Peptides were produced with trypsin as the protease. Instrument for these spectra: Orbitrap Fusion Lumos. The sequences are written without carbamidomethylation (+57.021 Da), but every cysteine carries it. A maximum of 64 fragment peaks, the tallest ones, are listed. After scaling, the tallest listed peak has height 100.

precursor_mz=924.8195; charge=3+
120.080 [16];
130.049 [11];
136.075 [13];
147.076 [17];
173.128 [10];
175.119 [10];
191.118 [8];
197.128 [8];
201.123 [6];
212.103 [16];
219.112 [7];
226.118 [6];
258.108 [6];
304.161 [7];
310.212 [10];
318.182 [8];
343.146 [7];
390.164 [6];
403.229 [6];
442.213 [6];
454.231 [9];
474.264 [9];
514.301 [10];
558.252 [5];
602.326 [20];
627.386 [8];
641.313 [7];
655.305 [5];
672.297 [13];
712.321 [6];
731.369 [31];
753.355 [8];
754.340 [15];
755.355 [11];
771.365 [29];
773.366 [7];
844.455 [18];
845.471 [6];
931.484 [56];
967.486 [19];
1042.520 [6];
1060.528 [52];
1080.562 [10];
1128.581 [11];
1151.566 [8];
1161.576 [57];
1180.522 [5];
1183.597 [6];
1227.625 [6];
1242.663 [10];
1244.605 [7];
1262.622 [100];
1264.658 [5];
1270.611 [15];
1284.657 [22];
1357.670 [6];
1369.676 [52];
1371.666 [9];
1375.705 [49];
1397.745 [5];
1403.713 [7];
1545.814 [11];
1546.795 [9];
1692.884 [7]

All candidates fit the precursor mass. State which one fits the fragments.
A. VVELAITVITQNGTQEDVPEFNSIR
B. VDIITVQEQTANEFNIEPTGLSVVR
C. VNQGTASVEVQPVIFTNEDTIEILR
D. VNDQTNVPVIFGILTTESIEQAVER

Option D: VNDQTNVPVIFGILTTESIEQAVER.

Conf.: 99%
Peak labels:
mz,ion
175.12,y1
304.16,y2
403.23,y3
474.26,y4
602.33,y5
731.37,y6
844.46,y7
931.48,y8
1060.53,y9
1161.58,y10
1262.62,y11
1375.71,y12
1545.81,y14
1692.88,y15
558.25,b5
672.30,b6
771.37,b7
967.49,b9
1080.56,b10
1284.66,b12
1397.75,b13
1042.52,y9-H2O
1244.61,y11-H2O
753.36,b7-H2O
754.34,b7-NH3
173.13,int(SI-CO)
197.13,int(VP)
201.12,int(SI)
258.11,int(EQ)
310.21,int(PVI)
318.18,int(IFG)
514.30,int(PVIFG)
627.39,int(PVIFGI)
120.08,imm F